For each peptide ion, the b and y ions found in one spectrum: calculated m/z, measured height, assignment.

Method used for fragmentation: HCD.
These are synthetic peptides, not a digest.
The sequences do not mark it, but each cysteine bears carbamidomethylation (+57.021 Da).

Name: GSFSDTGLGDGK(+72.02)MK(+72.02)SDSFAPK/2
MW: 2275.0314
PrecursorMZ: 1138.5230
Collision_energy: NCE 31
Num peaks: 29
147.113 236 y(1)+
244.166 999 y(2)+
292.129 85 b(3)+
315.203 465 y(3)+
379.161 73 b(4)+
462.271 215 y(4)+
494.188 101 b(5)+
549.303 223 y(5)+
595.236 108 b(6)+
652.257 40 b(7)+
664.330 152 y(6)+
751.362 320 y(7)+
763.346 44 b(14)++
765.341 73 b(8)+
841.409 197 y(15)++
891.933 42 y(16)++
937.390 10 b(10)+
949.446 35 y(17)++
951.478 245 y(8)+
994.411 124 b(11)+
1065.470 87 b(20)++
1066.496 19 y(19)++
1082.519 381 y(9)+
1339.656 177 y(11)+
1454.683 71 y(12)+
1511.705 460 y(13)+
1624.789 99 y(14)+
1681.810 289 y(15)+
1782.858 76 y(16)+

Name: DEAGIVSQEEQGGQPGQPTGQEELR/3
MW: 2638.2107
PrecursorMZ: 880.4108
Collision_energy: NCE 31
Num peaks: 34
175.119 270 y(1)+
245.077 275 b(2)+
288.203 118 y(2)+
316.114 198 b(3)+
373.135 375 b(4)+
417.246 51 y(3)+
465.238 78 y(8)++
486.219 201 b(5)+
546.288 69 y(4)+
585.288 121 b(6)+
606.304 347 y(11)++
672.320 31 b(7)+
698.844 40 y(13)++
731.368 59 y(6)+
791.384 7 y(15)++
800.378 11 b(8)+
832.416 68 y(7)+
855.906 207 y(16)++
920.427 160 y(17)++
929.421 7 b(9)+
929.469 999 y(8)+
984.456 377 y(18)++
1057.527 93 y(9)+
1058.464 29 b(10)+
1114.549 110 y(10)+
1186.522 31 b(11)+
1211.601 454 y(11)+
1243.544 15 b(12)+
1300.565 8 b(13)+
1396.682 10 y(13)+
1428.624 56 b(14)+
1453.703 9 y(14)+
1581.762 5 y(15)+
1710.757 7 b(17)+

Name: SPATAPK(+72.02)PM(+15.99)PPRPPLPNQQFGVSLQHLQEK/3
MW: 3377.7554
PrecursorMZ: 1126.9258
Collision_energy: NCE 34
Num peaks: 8
147.113 875 y(1)+
185.092 886 b(2)+
256.129 819 b(3)+
276.155 778 y(2)+
357.177 999 b(4)+
517.298 576 y(4)+
654.357 685 y(5)+
1138.621 582 y(10)+

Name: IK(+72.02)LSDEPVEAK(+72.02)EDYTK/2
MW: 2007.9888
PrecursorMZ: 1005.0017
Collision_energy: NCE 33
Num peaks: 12
147.113 197 y(1)+
314.207 999 b(2)+
427.292 289 b(3)+
526.251 151 y(4)+
655.293 162 y(5)+
855.409 285 y(6)+
926.447 218 y(7)+
1055.489 228 y(8)+
1251.610 956 y(10)+
1495.680 141 y(12)+
1582.712 382 y(13)+
1695.796 369 y(14)+

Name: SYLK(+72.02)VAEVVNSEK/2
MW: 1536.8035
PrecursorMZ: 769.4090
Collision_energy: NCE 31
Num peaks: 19
147.113 268 y(1)+
251.103 999 b(2)+
276.155 114 y(2)+
363.187 145 y(3)+
364.187 171 b(3)+
477.230 494 y(4)+
564.303 425 b(4)+
576.299 494 y(5)+
587.819 86 y(10)++
663.371 30 b(5)+
675.367 213 y(6)+
734.408 40 b(6)+
804.410 190 y(7)+
875.447 874 y(8)+
974.515 578 y(9)+
1174.631 376 y(10)+
1175.631 95 b(10)+
1287.715 114 y(11)+
1391.705 85 b(12)+

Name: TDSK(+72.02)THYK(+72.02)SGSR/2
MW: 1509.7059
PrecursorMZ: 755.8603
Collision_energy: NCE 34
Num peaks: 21
175.119 541 y(1)+
217.082 181 b(2)+
262.151 45 y(2)+
304.114 31 b(3)+
319.172 139 y(3)+
406.204 370 y(4)+
453.725 262 y(7)++
504.249 138 y(8)++
604.307 151 y(9)++
605.278 90 b(5)+
606.321 571 y(5)+
647.823 676 y(10)++
705.336 170 y(11)++
742.337 143 b(6)+
769.384 925 y(6)+
905.400 125 b(7)+
906.443 989 y(7)+
1007.490 999 y(8)+
1105.516 136 b(8)+
1207.607 173 y(9)+
1294.639 158 y(10)+